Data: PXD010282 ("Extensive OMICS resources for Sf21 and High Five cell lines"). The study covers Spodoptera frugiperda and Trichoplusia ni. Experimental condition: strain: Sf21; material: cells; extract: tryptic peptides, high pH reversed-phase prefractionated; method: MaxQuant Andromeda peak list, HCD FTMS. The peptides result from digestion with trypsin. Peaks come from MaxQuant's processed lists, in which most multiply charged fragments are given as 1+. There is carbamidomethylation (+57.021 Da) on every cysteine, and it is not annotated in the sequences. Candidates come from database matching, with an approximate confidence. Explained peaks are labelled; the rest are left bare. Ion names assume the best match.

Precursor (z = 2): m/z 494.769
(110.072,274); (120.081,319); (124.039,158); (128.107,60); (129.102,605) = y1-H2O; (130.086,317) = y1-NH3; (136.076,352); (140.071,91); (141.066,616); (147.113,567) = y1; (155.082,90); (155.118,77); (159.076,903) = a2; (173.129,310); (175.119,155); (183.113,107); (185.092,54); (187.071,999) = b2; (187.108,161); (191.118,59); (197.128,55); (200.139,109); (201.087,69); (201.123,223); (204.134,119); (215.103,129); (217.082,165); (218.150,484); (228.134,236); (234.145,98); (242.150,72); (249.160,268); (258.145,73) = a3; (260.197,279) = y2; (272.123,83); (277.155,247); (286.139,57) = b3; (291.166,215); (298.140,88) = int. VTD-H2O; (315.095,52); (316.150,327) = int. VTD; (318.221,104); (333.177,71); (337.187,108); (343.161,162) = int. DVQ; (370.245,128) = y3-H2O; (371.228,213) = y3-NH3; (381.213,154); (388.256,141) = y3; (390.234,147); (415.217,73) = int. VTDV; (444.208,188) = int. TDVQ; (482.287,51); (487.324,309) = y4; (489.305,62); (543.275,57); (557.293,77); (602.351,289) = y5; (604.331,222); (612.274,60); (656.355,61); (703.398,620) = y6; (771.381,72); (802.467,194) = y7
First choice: GEVTDVQLK
Match confidence: 99%
Close rivals: n/a
Mods: none | Molecular formula: C42H73N11O16 | Matched intensity: 49% | Bond coverage: 7 of 8 | Order not fixed by the main ion series: G1-E2